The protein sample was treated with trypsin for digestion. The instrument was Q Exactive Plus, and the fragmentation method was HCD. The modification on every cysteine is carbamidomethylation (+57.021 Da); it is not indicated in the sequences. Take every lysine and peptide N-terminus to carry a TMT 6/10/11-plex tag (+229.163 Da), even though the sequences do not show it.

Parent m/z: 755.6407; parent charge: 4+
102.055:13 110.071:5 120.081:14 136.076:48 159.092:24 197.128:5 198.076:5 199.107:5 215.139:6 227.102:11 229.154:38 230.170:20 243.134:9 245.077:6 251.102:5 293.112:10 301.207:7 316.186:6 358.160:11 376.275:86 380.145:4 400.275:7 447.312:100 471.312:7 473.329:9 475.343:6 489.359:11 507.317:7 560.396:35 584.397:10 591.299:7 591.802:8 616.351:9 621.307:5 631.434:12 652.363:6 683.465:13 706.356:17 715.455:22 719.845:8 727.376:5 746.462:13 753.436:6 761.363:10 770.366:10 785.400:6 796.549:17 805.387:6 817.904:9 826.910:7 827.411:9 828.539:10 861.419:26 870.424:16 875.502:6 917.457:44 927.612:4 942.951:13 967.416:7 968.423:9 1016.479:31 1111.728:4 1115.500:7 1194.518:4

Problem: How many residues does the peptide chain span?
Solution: Residues: 23.

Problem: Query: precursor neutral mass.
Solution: (m/z − 1.00728) × 4 = 3018.534 Da.

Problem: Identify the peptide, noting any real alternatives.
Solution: ALSDWDPHTADTLSYEIEDALAK
Assignment confidence: 99%

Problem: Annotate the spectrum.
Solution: 376.275 y1; 447.312 y2; 560.396 y3; 631.434 y4; 746.462 y5; 875.502 y6; 301.207 b1; 616.351 b4; 917.457 b6; 719.845 b11²⁺; 770.366 b12²⁺; 826.910 b13²⁺; 870.424 b14²⁺; 1016.479 b16²⁺; 761.363 b12-H2O²⁺; 817.904 b13-H2O²⁺; 861.419 b14-H2O²⁺; 942.951 b15-H2O²⁺; 473.329 a3; 197.128 internal TL-H2O; 215.139 internal TL; 243.134 internal EI; 245.077 internal ED; 251.102 internal SY; 293.112 internal YE; 358.160 internal IED; 380.145 internal SYE; 102.055 immonium E; 110.071 immonium H; 136.076 immonium Y; 159.092 immonium W; 230.170 cleaved tag; 827.411 b13²⁺ iso1
Likely also present: AVALVLPELK (2+, m/z 756.00): 400.275 b2; 471.312 b3; 489.359 y2; 584.397 b4; 683.465 b5; 715.455 y4; 796.549 b6; 828.539 y5; 927.612 y6; 1111.728 y8